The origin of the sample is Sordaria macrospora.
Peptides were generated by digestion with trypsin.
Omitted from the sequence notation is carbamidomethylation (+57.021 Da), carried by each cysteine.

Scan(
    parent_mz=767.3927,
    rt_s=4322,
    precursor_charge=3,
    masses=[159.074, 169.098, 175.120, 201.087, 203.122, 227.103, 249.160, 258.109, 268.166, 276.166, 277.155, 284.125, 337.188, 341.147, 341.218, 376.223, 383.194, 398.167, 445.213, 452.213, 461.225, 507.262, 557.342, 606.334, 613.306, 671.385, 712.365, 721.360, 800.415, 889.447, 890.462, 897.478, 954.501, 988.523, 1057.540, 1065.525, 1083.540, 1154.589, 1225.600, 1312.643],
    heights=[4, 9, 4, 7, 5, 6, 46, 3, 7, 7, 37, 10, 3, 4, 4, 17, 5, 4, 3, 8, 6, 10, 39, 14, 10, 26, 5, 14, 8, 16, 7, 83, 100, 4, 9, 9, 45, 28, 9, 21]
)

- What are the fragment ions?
  y1 (175.120); y2 (276.166); y5 (557.342); y6 (671.385); y7 (800.415); y8 (897.478); y9 (954.501); y10 (1083.540); y11 (1154.589); y12 (1225.600); y12²⁺ (613.306); y13 (1312.643); b2 (277.155); b3 (376.223); b4 (507.262); b5 (606.334); b6 (721.360); b8 (889.447); b9 (988.523); y10-H2O (1065.525); b10-H2O (1057.540); a2 (249.160); internal PA (169.098); internal AE (201.087); internal PE (227.103); internal AEG (258.109); internal PAV (268.166); internal DPA (284.125); internal PEN (341.147); internal VDPA (383.194); internal GPEN (398.167); internal VMVD (445.213)

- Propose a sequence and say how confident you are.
  YIVMVDPAVSAAEGPENPALTR
ID confidence: 0.99

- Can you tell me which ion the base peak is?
  The identity of the m/z 954.501 peak is y9: the last 9 residues (GPENPALTR), charge 1+.

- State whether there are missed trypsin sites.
  No.

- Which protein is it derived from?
  Probable alpha/beta-glucosidase agdC (SMACR_08332, A0A8S8ZNX0), residues 355 to 376.

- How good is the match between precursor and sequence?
  The error is +1.9 ppm relative to the theoretical m/z of 767.3912.